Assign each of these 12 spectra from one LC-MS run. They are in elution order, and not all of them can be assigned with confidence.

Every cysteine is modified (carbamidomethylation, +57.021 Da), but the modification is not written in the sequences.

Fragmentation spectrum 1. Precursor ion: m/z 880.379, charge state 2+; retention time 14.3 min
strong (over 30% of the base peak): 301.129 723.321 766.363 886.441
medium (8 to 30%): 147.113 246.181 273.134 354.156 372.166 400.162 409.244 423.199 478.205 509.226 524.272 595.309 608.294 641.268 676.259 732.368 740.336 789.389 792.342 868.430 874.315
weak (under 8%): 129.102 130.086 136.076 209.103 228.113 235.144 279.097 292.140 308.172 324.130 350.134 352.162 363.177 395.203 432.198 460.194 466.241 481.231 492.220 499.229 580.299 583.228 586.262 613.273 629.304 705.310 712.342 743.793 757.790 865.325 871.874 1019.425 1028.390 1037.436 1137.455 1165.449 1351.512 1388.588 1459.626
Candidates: unidentified

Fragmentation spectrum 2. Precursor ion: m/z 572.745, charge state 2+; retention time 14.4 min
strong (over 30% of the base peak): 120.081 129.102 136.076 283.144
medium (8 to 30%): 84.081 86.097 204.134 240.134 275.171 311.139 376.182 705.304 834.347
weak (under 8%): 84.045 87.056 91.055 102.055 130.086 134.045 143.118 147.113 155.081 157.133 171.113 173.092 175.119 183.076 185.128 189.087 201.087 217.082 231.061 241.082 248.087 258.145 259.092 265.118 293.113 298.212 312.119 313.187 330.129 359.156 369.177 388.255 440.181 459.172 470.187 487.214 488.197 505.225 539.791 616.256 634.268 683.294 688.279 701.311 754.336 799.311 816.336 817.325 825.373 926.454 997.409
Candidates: no reliable match

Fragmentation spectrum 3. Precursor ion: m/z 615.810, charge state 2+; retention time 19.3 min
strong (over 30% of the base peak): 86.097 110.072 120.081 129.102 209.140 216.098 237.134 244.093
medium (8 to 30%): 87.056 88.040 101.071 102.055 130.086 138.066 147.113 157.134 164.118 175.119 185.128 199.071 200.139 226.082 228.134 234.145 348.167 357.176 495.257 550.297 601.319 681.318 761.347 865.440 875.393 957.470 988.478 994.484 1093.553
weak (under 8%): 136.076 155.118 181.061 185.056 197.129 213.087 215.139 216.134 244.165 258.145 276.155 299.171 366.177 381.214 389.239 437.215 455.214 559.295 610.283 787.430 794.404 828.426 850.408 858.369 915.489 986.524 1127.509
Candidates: no peptide assigned

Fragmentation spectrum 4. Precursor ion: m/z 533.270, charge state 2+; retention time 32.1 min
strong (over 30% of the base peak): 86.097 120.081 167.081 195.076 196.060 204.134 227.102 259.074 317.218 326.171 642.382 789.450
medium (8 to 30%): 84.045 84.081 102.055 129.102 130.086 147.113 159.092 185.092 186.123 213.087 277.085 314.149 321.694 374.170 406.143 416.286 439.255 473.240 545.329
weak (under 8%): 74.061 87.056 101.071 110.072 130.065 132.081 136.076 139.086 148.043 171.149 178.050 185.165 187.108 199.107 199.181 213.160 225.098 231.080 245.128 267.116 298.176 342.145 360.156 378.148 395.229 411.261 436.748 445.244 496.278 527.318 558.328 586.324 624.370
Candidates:
- EMYPEVLGK | high, 98%
Source protein: Extracellular ligand-binding receptor (TEPIRE1_1743, U4QJA4)
Order taken from the database: E1-Y3
What each peak is: 642.382: y6+; 86.097: imm L/I; 204.134: y2+; 317.218: y3+; 326.171: int PEV; 129.102: y1-H2O+; 84.045: imm E-H2O; 321.694: y6++; 84.081: imm K-NH3; 147.113: y1+; 416.286: y4+; 102.055: a1+; 439.255: int PEVL; 186.123: y2-H2O+; 130.086: y1-NH3+; 545.329: y5+; 406.143: b3-H2O+; 136.076: imm Y; 187.108: y2-NH3+; 624.370: y6-H2O+; 496.278: int PEVLG; 527.318: y5-H2O+

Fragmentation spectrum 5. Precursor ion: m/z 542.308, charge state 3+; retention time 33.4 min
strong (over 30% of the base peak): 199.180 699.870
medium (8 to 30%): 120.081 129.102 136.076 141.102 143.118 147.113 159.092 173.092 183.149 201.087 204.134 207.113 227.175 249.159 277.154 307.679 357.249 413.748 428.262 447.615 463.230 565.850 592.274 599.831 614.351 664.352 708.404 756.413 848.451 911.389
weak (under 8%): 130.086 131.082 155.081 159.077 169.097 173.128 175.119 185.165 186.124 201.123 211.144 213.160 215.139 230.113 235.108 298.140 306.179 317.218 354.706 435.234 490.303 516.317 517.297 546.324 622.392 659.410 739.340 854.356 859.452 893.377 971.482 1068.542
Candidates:
- LIAEISGDRLEVGPR | high, 98%
Order taken from the database: I5-D8, R9-E11, V12-P14
What each peak is: 699.870: y13++; 199.180: a2+; 227.175: b2+; 599.831: y11++; 664.352: y12++; 413.748: y7++; 756.413: y14++; 428.262: y4+; 1068.542: y10-NH3+; 175.119: y1+

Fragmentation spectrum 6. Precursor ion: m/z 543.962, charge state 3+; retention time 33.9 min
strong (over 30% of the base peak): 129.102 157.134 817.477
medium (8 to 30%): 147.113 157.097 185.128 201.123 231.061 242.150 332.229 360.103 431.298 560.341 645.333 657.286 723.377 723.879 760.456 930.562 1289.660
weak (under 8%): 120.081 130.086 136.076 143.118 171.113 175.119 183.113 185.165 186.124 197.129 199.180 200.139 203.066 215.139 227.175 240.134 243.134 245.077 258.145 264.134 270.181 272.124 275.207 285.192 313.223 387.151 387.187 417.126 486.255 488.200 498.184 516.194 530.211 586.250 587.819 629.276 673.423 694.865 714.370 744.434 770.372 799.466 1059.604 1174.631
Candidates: none found

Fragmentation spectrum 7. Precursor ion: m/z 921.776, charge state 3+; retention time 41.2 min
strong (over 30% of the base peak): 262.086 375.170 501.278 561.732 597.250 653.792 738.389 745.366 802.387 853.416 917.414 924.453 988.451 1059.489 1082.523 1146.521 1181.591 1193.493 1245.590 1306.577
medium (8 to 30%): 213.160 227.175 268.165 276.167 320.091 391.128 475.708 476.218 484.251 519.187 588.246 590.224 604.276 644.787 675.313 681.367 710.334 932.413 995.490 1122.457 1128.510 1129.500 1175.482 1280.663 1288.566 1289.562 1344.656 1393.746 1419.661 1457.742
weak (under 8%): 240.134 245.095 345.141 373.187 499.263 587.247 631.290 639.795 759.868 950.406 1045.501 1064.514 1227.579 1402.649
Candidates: not identified

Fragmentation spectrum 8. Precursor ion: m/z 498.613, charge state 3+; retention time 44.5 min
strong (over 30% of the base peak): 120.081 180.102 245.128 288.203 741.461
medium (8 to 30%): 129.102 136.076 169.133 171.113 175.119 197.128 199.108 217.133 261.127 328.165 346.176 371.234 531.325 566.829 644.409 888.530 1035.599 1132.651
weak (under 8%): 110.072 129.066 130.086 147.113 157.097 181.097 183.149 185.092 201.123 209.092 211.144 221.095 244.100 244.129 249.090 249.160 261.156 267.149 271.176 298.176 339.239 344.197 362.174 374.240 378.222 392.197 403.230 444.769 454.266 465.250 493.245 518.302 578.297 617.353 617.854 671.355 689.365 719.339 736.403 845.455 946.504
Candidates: none found

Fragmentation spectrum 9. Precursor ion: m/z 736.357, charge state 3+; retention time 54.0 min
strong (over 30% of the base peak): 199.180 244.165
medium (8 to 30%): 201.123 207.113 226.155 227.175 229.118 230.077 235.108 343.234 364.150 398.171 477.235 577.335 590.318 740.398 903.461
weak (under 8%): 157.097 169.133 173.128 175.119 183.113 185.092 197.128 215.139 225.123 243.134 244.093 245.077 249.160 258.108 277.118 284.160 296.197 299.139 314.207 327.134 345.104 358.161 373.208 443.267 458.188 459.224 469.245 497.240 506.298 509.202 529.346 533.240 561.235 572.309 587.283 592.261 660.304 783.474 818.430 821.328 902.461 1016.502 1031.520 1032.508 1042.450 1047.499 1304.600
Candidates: no confident match

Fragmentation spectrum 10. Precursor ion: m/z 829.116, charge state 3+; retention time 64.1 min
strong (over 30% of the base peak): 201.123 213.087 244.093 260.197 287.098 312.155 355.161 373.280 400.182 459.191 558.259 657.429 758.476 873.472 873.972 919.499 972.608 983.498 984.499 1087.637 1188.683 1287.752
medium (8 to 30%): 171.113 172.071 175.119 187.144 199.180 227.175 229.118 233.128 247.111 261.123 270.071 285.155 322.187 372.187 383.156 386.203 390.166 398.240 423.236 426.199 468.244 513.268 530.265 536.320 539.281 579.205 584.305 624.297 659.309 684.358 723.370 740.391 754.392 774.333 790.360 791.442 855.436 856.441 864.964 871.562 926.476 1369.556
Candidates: unknown

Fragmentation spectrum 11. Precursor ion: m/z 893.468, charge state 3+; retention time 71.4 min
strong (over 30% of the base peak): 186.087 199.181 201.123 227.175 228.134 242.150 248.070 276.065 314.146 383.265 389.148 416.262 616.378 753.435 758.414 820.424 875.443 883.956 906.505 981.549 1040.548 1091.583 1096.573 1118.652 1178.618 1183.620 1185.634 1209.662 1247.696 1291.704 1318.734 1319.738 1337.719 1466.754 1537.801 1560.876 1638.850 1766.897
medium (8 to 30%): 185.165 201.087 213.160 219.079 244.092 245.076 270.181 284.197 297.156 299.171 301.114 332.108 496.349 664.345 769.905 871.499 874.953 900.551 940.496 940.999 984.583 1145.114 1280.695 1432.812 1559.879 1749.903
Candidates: none found

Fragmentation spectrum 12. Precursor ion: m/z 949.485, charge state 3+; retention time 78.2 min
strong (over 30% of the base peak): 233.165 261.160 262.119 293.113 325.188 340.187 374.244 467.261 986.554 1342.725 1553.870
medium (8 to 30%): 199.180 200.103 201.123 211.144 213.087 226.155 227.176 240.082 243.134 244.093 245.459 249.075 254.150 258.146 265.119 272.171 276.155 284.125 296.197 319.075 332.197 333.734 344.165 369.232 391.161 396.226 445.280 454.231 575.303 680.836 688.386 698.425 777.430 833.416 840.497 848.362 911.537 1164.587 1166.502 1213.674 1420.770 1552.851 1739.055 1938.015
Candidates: no peptide assigned

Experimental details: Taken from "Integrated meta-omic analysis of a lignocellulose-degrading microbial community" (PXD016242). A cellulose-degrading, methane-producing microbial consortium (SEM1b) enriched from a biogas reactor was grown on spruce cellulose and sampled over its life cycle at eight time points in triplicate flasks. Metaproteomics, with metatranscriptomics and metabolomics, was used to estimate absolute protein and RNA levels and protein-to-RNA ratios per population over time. Recorded for this sample: organism: SEM1b microbial consortium (Ruminiclostridium thermocellum, Coprothermobacter proteolyticus, Methanothermobacter thermautotrophicus and others); material: cells from culture; medium: spruce cellulose medium; time: 23 h. The peptides result from digestion with trypsin. How were the spectra acquired? On Q Exactive, using HCD.